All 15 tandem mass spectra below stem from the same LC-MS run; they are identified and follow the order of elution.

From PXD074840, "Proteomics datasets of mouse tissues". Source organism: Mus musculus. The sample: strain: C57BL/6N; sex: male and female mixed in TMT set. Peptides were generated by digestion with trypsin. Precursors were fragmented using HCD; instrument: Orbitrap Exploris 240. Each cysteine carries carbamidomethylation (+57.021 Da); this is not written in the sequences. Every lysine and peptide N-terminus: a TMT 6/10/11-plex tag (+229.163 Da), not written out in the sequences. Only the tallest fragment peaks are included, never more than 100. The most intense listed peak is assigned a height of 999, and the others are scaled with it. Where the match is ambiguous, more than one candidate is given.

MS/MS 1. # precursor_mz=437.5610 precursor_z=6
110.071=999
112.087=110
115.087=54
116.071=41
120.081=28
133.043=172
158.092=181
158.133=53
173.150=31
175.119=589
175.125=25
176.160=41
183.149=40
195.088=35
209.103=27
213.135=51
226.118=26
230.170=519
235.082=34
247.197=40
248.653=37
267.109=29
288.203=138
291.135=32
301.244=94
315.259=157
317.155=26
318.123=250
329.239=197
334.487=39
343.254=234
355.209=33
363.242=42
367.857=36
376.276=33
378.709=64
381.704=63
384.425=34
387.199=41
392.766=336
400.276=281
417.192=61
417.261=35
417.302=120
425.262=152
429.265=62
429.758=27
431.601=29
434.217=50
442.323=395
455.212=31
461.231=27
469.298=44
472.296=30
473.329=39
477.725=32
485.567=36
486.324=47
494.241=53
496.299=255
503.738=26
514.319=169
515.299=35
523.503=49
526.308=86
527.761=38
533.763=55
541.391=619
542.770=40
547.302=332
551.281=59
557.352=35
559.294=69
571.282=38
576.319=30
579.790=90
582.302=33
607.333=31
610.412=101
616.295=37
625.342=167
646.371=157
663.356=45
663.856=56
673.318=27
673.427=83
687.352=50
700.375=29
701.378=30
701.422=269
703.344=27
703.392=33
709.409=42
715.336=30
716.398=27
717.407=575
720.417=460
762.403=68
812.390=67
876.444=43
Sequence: IGNPLDRDTNHGPQNHEAHLR, 0.99
Mass error: +0.2 ppm
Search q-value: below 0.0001
Species: Mus musculus
Fragment annotation:
110.071  imm(H)
175.119  y1
230.170  tag ion
400.276  b2
496.299  y4
343.254  b1
158.092  y1-NH3
514.319  b3
625.342  y5
315.259  a1
425.262  y3
288.203  y2
112.087  imm(R-NH3)
579.790  y10++
762.403  y6
381.704  y6++
551.281  y9++
663.856  b10++ 13C
494.241  y8-NH3++
213.135  y3++
486.324  a3
663.356  b10++
876.444  y7
542.770  y9-NH3++
571.282  y10-NH3++
248.653  y4++
367.857  y9+++
582.302  b14+++
607.333  y5-H2O

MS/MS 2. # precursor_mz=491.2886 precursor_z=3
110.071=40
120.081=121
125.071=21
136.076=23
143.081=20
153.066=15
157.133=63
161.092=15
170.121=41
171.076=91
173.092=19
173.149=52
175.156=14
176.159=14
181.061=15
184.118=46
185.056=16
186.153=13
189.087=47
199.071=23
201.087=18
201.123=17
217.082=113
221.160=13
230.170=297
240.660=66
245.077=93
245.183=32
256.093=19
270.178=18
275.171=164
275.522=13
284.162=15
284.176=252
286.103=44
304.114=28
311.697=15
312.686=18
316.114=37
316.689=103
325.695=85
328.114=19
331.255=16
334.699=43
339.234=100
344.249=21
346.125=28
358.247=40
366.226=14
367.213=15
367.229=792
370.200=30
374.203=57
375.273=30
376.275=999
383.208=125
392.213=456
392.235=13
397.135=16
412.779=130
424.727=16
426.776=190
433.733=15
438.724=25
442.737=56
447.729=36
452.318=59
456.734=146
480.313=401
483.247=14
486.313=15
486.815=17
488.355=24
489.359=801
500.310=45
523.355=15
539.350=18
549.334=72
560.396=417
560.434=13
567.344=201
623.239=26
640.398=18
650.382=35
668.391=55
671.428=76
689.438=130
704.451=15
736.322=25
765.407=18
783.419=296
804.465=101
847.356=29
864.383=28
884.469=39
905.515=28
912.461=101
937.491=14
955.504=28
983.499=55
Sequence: HISTDEALK, 0.99
Mass error: -0.6 ppm
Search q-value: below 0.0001
Species: Mus musculus
Fragment annotation:
376.275  y1
489.359  y2
367.229  b1
392.213  b5++
560.396  y3
480.313  b2
230.170  tag ion
783.419  b5
284.176  b3++
567.344  b3
275.171  b3-H2O++
456.734  b6++
689.438  y4
383.208  b5-H2O++
217.082  internal-TD
804.465  y5
912.461  b6
339.234  a1
245.077  internal-DE
171.076  internal-ST-H2O
325.695  b4-H2O++
671.428  y4-H2O
549.334  b3-H2O
240.660  b2++
452.318  a2
983.499  b7
668.391  b4
189.087  internal-ST
184.118  b1++
286.103  internal-STD-H2O
334.699  b4++
110.071  imm(H)
884.469  a6
316.114  internal-DEA
447.729  b6-H2O++
650.382  b4-H2O
245.183  y2++
346.125  internal-TDE
905.515  y6
955.504  a7
304.114  internal-STD
199.071  internal-TD-H2O
328.114  internal-TDE-H2O
173.092  internal-EA-CO
201.087  internal-EA
765.407  b5-H2O
640.398  a4
539.350  a3
201.123  internal-IS
161.092  internal-ST-CO
483.247  b7-H2O++

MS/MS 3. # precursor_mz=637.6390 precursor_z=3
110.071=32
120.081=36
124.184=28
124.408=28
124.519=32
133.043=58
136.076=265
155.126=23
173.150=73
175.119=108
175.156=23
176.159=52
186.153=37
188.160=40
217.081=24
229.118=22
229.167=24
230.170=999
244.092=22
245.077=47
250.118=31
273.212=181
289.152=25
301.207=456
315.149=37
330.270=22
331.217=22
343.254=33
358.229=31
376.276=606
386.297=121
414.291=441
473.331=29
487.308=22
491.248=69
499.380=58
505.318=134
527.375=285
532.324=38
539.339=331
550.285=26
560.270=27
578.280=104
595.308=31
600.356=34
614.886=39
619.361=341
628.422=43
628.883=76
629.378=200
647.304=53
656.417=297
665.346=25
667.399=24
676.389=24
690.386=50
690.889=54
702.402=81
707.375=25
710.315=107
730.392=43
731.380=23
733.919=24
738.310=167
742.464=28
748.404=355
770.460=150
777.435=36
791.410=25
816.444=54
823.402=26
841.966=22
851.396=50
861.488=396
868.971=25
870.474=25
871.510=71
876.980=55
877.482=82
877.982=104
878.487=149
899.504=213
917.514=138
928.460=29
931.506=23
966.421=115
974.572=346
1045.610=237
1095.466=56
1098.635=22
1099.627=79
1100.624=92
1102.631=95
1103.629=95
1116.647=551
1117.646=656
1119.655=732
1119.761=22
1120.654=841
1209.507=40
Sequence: TCSCLDENYYK, 0.99
Mass error: -0.2 ppm
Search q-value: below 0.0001
Species: Mus musculus
Fragment annotation:
230.170  tag ion
376.276  y1
539.339  y2
136.076  imm(Y)
738.310  b4
966.421  b6
710.315  a4
578.280  b3
702.402  y3
491.248  b2
133.043  imm(C(cam))
1095.466  b7
816.444  y4
851.396  b5
1209.507  b8
928.460  y5-NH3
560.270  b3-H2O
823.402  a5
550.285  a3
331.217  b1

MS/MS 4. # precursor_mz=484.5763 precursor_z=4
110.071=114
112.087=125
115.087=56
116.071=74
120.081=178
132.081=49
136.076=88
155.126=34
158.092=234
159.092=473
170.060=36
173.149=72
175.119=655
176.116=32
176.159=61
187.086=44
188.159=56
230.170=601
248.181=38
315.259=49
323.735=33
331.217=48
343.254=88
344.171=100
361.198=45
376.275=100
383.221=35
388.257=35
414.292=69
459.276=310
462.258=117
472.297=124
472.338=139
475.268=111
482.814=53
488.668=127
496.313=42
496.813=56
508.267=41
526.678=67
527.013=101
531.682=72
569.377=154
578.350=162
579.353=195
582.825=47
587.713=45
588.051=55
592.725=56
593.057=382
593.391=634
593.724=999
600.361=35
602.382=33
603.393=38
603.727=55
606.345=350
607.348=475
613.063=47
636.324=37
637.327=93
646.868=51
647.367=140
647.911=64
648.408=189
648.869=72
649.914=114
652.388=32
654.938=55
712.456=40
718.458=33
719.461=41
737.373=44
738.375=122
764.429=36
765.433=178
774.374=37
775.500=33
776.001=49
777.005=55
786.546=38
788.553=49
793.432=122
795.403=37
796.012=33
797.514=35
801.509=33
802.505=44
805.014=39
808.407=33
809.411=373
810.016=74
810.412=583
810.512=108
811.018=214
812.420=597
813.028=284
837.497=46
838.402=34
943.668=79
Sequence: LEYKPIKK, 0.90
Mass error: +1.1 ppm
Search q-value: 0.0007
Fragment annotation:
230.170  tag ion
472.338  y4++
488.668  y6+++
472.297  b2
376.275  y1
136.076  imm(Y)
343.254  b1
943.668  y4
531.682  y7+++
496.813  b4++
315.259  a1

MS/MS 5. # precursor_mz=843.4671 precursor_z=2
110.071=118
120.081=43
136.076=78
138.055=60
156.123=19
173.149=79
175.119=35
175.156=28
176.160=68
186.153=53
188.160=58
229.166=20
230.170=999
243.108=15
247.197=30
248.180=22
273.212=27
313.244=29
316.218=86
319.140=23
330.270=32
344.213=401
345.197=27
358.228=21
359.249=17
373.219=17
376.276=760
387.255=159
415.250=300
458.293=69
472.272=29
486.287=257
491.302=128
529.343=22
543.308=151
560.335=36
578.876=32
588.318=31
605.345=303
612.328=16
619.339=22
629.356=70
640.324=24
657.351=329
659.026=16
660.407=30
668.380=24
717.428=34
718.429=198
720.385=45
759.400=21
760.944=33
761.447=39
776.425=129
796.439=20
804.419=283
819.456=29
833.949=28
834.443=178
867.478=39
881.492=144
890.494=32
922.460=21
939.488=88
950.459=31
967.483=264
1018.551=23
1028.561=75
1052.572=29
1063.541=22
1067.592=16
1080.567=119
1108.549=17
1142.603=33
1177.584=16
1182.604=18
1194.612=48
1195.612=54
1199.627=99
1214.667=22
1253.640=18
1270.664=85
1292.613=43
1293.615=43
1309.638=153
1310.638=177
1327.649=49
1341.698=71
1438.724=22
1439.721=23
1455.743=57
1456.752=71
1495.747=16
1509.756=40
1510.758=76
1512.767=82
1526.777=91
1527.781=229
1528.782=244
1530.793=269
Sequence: NQFTVAQYEK, 0.99
Mass error: +0.4 ppm
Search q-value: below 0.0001
Species: Mus musculus
Fragment annotation:
230.170  tag ion
376.276  y1
344.213  b1
316.218  a1
136.076  imm(Y)
720.385  b4
120.081  imm(F)
867.478  y5
890.494  b6
819.456  b5
472.272  b2
668.380  y3
1018.551  b7
1214.667  y8
619.339  b3
796.439  y4
359.249  y1-NH3
1067.592  y7
Another precursor seems to contribute: NAAGNFYINDK/2 at m/z 842.96, with b2 415.250, b3 486.287, y2 491.302, b4 543.308, y3 605.345, b5 657.351, y4 718.429, b6 804.419, y5 881.492, b7 967.483, y6 1028.561, b8 1080.567, y7 1142.603, b9 1194.612, y8 1199.627, y9 1270.664, b10 1309.638, y10 1341.698

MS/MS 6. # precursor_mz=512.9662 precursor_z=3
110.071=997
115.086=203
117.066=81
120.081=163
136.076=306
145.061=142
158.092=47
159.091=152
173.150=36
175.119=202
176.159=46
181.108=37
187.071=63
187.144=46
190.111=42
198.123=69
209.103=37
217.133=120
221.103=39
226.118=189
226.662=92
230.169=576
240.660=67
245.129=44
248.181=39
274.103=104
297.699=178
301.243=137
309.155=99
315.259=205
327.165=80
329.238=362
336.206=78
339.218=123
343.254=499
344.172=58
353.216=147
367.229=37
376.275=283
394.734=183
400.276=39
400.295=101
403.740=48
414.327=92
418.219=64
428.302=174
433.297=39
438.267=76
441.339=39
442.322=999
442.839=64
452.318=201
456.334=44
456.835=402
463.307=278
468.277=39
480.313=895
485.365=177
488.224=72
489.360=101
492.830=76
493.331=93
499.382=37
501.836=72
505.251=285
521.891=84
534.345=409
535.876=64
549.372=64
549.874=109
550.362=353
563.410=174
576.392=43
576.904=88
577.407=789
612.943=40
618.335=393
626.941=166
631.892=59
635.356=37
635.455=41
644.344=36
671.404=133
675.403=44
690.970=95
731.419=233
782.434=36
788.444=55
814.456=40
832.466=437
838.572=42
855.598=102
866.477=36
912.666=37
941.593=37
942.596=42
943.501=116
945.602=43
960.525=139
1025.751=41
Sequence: IHPQTIISGWR, 0.99
Mass error: -0.5 ppm
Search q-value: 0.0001
Species: Mus musculus
Fragment annotation:
110.071  imm(H)
480.313  b2
230.169  tag ion
343.254  b1
832.466  y7
618.335  y5
505.251  y4
731.419  y6
315.259  a1
175.119  y1
452.318  a2
394.734  b5-H2O++
159.091  imm(W)
353.216  b4++
960.525  y8
943.501  y8-NH3
309.155  internal-PQT-H2O
327.165  internal-PQT
488.224  y4-NH3
240.660  b2++
549.372  a3
418.219  y3
344.172  y2-NH3
403.740  b5++
158.092  y1-NH3
814.456  y7-H2O

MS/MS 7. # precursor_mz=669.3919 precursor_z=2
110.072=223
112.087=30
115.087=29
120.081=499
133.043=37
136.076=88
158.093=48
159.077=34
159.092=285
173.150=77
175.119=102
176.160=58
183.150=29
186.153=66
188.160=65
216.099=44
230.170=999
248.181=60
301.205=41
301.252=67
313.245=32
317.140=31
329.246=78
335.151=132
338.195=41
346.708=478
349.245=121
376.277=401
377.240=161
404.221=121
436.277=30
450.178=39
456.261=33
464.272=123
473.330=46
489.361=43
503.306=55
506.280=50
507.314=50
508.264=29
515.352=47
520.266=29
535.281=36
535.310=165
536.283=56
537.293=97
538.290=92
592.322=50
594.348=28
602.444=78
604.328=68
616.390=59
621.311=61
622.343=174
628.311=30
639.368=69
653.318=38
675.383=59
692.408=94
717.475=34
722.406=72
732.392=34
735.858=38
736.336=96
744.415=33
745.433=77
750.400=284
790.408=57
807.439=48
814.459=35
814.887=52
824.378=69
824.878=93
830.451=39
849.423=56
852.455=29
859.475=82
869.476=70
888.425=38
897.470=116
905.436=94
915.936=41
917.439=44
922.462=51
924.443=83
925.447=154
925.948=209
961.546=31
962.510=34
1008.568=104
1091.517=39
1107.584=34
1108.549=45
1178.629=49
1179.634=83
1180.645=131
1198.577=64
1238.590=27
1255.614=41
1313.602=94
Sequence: FEDDLIK, 0.99
Mass error: +3.6 ppm
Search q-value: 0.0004
Species: Mus musculus
Fragment annotation:
230.170  tag ion
120.081  imm(F)
376.277  y1
377.240  b1
349.245  a1
736.336  b4
602.444  y3
621.311  b3
849.423  b5
506.280  b2
489.361  y2
962.510  b6
717.475  y4
961.546  y6
Another precursor seems to contribute: FSASQFWDDCRK/3 at m/z 669.01, with b2 464.272, b3 535.310, b4 622.343, y3 692.408, b5 750.400, y4 807.439, b6 897.470, y5 922.462, y6 1108.549, b8 1198.577, y7 1255.614, b9 1313.602

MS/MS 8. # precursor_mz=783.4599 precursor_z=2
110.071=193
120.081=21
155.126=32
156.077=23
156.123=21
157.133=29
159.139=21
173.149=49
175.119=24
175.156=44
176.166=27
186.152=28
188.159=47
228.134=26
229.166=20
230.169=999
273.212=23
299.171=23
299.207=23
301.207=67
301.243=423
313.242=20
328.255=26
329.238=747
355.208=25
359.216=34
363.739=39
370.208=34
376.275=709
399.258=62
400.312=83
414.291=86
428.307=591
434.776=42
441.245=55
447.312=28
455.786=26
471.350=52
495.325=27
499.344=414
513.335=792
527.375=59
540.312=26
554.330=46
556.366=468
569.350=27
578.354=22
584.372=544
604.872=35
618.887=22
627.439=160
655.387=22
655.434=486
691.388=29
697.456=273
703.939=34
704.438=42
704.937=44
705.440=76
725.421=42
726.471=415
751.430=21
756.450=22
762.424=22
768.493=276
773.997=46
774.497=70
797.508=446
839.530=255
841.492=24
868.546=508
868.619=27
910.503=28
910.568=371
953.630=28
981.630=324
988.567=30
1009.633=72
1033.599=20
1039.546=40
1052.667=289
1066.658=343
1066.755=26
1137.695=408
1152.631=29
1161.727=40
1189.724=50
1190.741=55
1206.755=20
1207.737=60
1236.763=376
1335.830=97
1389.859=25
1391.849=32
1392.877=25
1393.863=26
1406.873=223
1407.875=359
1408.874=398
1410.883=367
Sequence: ALIEGQFMAK, 0.90
Mass error: -0.0 ppm
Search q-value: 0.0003
Species: Mus musculus
Fragment annotation:
230.169  tag ion
376.275  y1
414.291  b2
301.207  b1
527.375  b3
725.421  y4
1039.546  y7
988.567  b7
1152.631  y8
447.312  y2
910.503  y6
841.492  b6
273.212  a1
578.354  y3
120.081  imm(F)
Another precursor seems to contribute: VVAGVAAALAHK/2 at m/z 783.00, with b2 428.307, b3 499.344, y2 513.335, b4 556.366, y3 584.372, b5 655.434, y4 697.456, b6 726.471, y5 768.493, b7 797.508, y6 839.530, b8 868.546, y7 910.568, b9 981.630, y8 1009.633, b10 1052.667, y9 1066.658, y10 1137.695, b11 1189.724, y11 1236.763

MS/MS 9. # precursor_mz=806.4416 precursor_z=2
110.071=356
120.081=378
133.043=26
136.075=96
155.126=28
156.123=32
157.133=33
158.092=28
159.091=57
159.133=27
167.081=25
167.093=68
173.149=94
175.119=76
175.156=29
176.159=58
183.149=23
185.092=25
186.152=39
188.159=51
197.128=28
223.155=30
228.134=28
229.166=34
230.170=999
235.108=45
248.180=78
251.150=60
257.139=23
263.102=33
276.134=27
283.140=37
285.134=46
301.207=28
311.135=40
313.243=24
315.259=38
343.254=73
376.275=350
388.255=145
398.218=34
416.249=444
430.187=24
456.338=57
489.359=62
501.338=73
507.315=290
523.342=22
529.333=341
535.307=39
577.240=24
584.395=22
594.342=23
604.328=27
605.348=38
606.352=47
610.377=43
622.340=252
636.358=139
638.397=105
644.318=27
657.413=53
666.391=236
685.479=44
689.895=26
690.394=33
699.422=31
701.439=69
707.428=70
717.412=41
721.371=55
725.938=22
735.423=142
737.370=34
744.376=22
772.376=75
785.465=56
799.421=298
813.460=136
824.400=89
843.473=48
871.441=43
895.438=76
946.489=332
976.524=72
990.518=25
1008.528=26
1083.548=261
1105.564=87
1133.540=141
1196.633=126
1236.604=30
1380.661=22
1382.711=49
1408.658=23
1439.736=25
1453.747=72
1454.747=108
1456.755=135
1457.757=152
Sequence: WLHFYEMK, 0.99
Mass error: +0.1 ppm
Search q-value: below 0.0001
Fragment annotation:
230.170  tag ion
416.249  b1
120.081  imm(F)
110.071  imm(H)
376.275  y1
529.333  b2
946.489  y5
799.421  y4
507.315  y2
1083.548  y6
666.391  b3
388.255  a1
636.358  y3
813.460  b4
1196.633  y7
638.397  a3
136.075  imm(Y)
1105.564  b6
501.338  a2
976.524  b5
251.150  internal-LH
159.091  imm(W)
785.465  a4
285.134  internal-HF
398.218  internal-LHF
1236.604  b7
223.155  internal-LH-CO
577.240  internal-HFYE
257.139  internal-HF-CO

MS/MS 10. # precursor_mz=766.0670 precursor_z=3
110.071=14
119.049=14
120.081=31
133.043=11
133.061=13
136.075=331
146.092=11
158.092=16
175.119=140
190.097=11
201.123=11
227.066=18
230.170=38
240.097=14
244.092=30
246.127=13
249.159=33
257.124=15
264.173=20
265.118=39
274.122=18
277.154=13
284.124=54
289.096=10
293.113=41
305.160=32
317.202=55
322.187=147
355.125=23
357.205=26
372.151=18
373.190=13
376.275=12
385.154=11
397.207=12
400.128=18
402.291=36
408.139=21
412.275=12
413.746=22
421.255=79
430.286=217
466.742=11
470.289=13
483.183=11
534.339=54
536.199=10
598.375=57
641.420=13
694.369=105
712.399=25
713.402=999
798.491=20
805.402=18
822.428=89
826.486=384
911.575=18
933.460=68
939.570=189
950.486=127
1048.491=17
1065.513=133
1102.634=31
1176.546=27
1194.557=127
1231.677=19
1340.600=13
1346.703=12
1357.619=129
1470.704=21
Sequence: SLPADILYEDQQCLVFR, 0.99
Mass error: +0.9 ppm
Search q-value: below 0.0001
Species: Mus musculus
Fragment annotation:
713.402  b5
826.486  b6
136.075  imm(Y)
430.286  b2
939.570  b7
322.187  y2
175.119  y1
1065.513  y8
1357.619  y10
950.486  y7
1194.557  y9
694.369  y5
822.428  y6
421.255  y3
933.460  y7-NH3
598.375  b4
317.202  b1
284.124  internal-PAD
534.339  y4
293.113  internal-YE
265.118  internal-YE-CO
230.170  tag ion
402.291  a2
249.159  internal-LY-CO
305.160  y2-NH3
120.081  imm(F)
1102.634  b8
244.092  internal-DQ
1176.546  y9-H2O
1470.704  y11
408.139  internal-YED
798.491  a6
1231.677  b9
805.402  y6-NH3
274.122  internal-CL
372.151  internal-DQQ
911.575  a7
1048.491  y8-NH3
158.092  y1-NH3
257.124  internal-QQ
246.127  internal-CL-CO
373.190  internal-CLV
277.154  internal-LY
1340.600  y10-NH3
1346.703  b10
397.207  internal-LPAD
412.275  b2-H2O
133.043  imm(C(cam))
289.096  internal-QC
536.199  internal-YEDQ

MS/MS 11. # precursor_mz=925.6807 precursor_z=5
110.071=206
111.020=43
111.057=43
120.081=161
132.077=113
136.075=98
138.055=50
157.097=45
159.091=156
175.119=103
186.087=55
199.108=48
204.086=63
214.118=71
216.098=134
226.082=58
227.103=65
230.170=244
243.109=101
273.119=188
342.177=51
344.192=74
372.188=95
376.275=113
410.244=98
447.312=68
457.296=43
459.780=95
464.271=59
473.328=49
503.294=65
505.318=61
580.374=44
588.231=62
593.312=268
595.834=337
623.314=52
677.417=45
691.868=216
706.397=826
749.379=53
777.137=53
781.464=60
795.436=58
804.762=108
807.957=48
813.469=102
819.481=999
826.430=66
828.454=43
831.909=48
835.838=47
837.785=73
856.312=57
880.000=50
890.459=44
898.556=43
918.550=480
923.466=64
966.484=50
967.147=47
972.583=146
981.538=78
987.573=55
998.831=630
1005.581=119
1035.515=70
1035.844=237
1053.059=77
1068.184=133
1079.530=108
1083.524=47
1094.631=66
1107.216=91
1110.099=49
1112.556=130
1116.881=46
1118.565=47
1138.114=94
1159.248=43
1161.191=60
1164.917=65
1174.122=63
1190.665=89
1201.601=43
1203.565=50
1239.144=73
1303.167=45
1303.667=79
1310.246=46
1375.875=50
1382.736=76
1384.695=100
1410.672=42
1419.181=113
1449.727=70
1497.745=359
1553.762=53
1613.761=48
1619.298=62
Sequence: YAELLVSQGVVNQPEYEEEISKYDKICEEAFTR, 0.99
Mass error: +0.2 ppm
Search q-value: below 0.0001
Species: Mus musculus
Fragment annotation:
819.481  b5
706.397  b4
998.831  y20+++
918.550  b6
1497.745  y10
593.312  b3
230.170  tag ion
691.868  y9++
273.119  internal-SQG
120.081  imm(F)
216.098  internal-SQ
1112.556  y23+++
1005.581  b7
1079.530  y22+++
175.119  y1
243.109  internal-NQ
1384.695  y18++
136.075  imm(Y)
372.188  internal-VSQG
1190.665  b9
1303.667  y17++ 13C
1053.059  y13++
1382.736  y9
214.118  internal-VN
227.103  internal-PE
923.466  y18+++
1174.122  y15++
464.271  b2
186.087  internal-QG
987.573  b7-H2O
749.379  y10++
623.314  y5
342.177  internal-VNQ
966.484  y19+++
199.108  internal-PE-CO
1303.167  y17++
157.097  internal-GV

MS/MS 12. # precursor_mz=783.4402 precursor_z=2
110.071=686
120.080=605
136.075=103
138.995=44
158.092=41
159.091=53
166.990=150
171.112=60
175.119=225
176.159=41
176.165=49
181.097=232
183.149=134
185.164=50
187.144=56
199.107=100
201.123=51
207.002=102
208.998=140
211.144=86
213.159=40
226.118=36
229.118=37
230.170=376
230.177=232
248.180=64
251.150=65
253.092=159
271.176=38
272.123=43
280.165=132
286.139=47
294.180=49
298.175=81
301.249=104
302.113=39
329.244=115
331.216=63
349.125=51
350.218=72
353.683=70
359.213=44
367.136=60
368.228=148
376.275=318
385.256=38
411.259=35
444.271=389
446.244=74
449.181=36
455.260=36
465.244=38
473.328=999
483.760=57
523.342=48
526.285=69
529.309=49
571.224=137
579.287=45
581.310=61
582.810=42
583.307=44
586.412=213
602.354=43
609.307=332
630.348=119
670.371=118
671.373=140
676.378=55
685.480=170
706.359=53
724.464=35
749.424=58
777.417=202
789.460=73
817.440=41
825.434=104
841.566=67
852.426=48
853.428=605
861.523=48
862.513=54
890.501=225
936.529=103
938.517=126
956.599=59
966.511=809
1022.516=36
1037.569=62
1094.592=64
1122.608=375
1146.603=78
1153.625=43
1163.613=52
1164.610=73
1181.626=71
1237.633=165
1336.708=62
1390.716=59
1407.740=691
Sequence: VDWFLFGSPIR, 0.99
Mass error: +3.4 ppm
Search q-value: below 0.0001
Species: Mus musculus
Fragment annotation:
120.080  imm(F)
444.271  b2
230.170  tag ion
1122.608  y9
175.119  y1
890.501  b5
777.417  b4
1237.633  y10
368.228  y3-NH3
280.165  internal-SPI-H2O
630.348  b3
329.244  b1
301.249  a1
936.529  y8
298.175  internal-SPI
1164.610  b8-H2O 13C
789.460  y7
1181.626  b8
1094.592  b7
1037.569  b6
749.424  a4
676.378  y6
159.091  imm(W)
1163.613  b8-H2O
529.309  y5
602.354  a3
1153.625  a8
158.092  y1-NH3
271.176  y2-NH3
385.256  y3
449.181  internal-DWF
455.260  y4-NH3

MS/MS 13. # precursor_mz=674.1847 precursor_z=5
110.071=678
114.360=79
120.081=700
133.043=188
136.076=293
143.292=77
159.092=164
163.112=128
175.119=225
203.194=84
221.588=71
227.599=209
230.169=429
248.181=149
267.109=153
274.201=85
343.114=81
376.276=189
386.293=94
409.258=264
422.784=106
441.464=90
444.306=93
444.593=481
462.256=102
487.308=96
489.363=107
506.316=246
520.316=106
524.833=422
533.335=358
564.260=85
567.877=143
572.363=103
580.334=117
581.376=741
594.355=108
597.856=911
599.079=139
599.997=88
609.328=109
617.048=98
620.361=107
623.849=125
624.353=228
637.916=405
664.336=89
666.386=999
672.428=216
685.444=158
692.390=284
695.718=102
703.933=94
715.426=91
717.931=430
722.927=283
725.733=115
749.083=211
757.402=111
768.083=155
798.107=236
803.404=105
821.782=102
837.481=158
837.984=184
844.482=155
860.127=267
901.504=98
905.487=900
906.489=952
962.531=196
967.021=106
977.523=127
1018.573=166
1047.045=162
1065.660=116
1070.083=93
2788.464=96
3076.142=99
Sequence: SLGKFGIICMEDLIHEIYTVGKR, 0.99
Mass error: +1.8 ppm
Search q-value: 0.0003
Species: Mus musculus
Fragment annotation:
666.386  y9++
597.856  y8++
905.487  b12++
581.376  b7++
120.081  imm(F)
110.071  imm(H)
444.593  y9+++
717.931  b9++
230.169  tag ion
524.833  b6++
637.916  b8++
533.335  y7++
136.076  imm(Y)
722.927  y10++
860.127  b18+++
175.119  y1
133.043  imm(C(cam))
1018.573  b14++
1047.045  y15++
768.083  b16+++
267.109  internal-HE
1065.660  y7
422.784  b4++
967.021  y14++
901.504  y13++
487.308  b3

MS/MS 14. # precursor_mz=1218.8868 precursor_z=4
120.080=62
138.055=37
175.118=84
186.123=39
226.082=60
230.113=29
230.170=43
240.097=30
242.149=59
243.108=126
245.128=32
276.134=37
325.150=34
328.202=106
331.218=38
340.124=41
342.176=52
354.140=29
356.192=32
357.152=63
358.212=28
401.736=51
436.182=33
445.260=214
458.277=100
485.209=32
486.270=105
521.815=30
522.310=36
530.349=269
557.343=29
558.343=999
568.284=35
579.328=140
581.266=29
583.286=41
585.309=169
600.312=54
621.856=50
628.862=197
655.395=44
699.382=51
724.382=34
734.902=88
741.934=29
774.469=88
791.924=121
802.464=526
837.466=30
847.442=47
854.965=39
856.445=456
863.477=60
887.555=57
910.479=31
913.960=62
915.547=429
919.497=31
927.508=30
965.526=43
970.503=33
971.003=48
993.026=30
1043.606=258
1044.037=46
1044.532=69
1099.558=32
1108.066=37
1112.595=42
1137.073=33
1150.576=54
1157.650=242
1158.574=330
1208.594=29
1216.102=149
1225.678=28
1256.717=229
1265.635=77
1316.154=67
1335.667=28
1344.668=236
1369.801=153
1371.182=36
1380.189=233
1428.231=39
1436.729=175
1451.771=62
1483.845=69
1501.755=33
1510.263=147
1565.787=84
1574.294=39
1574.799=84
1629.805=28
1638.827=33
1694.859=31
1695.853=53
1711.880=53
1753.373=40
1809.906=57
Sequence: TNIPFLQNVLNNQQFLAGTVDTQFIDENPELFQLRPAQNR, 0.99
Mass error: -0.3 ppm
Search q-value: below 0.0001
Fragment annotation:
558.343  b3
802.464  b5
856.445  y14++
915.547  b6
530.349  a3
1043.606  b7
1157.650  b8
1344.668  y23++
1380.189  y24++
1256.717  b9
445.260  b2
1436.729  y25++
585.309  y5
1369.801  b10
1216.102  y20++
1510.263  y26++
243.108  internal-QN
791.924  y13++
486.270  internal-PFLQ
774.469  a5
734.902  y12++
1574.799  y27++ 13C
175.118  y1
1265.635  y21++
1483.845  b11
1044.532  y17++ 13C
1316.154  y22++
357.152  internal-NNQ
1451.771  y12-NH3
120.080  imm(F)
913.960  y15++
242.149  internal-LQ
887.555  a6
600.312  internal-PFLQN
1711.880  y14
1695.853  y14-NH3 13C
342.176  internal-QNV
699.382  internal-PFLQNV
621.856  y10++
971.003  y16++ 13C
847.442  y14-H2O++
1044.037  y17++
655.395  b4
230.170  tag ion
965.526  y8-NH3
1112.595  y9-NH3
1574.294  y27++
331.218  b1
276.134  internal-QF
1108.066  y18++
1371.182  y24-H2O++
568.284  y5-NH3
724.382  y6-NH3
970.503  y16++
1501.755  y26-NH3++
245.128  internal-PF
356.192  internal-LQN
485.209  internal-NNQQ
1099.558  y18-NH3++
1694.859  y14-NH3
837.466  y7-NH3
230.113  internal-TQ
1225.678  y10-NH3
1629.805  y28-NH3++
358.212  internal-IPF
1335.667  y23-H2O++

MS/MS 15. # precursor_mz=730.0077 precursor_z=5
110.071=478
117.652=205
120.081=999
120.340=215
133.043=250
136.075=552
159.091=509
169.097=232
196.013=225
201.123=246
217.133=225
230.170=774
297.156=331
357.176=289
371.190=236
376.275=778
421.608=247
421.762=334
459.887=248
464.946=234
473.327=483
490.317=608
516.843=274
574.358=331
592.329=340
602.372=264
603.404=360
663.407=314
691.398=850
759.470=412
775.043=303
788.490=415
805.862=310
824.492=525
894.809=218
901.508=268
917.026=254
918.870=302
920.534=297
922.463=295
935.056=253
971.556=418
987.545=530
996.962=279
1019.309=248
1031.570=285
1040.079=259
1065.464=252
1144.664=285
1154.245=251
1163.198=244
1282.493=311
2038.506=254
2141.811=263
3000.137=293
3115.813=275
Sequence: FQSVPAQPGQTSPLLQYFGILLDQGQLNK, 0.90
Mass error: +1.3 ppm
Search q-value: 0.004
Fragment annotation:
120.081  imm(F)
691.398  b4
376.275  y1
230.170  tag ion
490.317  y2
136.075  imm(Y)
987.545  b7
788.490  y5
603.404  y3
592.329  b3
297.156  internal-PAQ
663.407  a4
357.176  internal-LDQ
1031.570  y7
1144.664  y8